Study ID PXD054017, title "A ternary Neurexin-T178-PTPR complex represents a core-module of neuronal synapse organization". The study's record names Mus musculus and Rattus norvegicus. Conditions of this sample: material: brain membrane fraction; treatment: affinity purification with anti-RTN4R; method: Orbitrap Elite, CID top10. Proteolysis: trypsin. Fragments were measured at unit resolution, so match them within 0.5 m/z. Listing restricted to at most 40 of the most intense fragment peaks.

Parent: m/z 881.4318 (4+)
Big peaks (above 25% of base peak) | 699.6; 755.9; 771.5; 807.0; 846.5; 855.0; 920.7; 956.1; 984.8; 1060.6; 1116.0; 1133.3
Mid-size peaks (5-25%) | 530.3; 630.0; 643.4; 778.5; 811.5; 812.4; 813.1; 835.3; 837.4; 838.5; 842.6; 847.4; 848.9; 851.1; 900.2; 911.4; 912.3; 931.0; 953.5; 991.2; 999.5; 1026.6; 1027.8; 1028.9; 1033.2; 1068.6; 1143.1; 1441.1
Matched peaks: none made
Top hit: unassigned
Measured neutral mass: 3521.698 Da